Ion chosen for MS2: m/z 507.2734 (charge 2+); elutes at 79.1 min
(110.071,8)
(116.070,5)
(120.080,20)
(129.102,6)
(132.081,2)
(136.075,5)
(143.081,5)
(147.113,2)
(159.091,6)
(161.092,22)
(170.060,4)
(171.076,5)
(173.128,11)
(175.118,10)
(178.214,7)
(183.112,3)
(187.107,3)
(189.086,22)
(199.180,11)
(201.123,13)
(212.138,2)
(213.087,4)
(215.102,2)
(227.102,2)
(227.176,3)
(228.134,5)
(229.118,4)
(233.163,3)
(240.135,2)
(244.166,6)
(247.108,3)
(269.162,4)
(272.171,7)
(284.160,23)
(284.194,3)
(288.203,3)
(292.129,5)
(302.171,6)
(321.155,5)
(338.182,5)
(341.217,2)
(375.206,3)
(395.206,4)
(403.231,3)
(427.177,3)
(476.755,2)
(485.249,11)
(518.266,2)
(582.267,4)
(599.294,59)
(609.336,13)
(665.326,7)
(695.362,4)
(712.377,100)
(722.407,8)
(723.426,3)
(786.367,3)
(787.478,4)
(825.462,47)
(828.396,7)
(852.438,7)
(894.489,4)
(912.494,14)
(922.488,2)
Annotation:
175.118  y1+
338.182  y2+
485.249  y3+
599.294  y4+
712.377  y5+
825.462  y6+
912.494  y7+
189.086  b2+
302.171  b3+
321.155  y2-NH3+
582.267  y4-NH3+
894.489  y7-H2O+
171.076  b2-H2O+
284.160  b3-H2O+
161.092  a2+
173.128  internal SI-CO
183.112  internal SI-H2O
199.180  internal IL-CO
201.123  internal SI
227.176  internal IL
228.134  internal LN
341.217  internal ILN
120.080  imm. F
136.075  imm. Y
Peptide: TSILNFYR
Posterior probability: 0.99
Modified residues: none | Chemical formula: C47H72N12O13 | Precursor error: -1.9 ppm | Explained intensity: 70% | Bonds covered: 7 of 7 | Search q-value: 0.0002 | Neutral mass: 1012.532 Da

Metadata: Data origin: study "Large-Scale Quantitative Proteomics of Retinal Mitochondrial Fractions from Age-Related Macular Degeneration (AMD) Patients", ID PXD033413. Species of origin: Homo sapiens. The sample: material: retinal pigment epithelium, organelle-enriched fraction; clinical group: early AMD (Minnesota Grading System stage 2). Proteins were digested with trypsin. Measured on Orbitrap Fusion Lumos.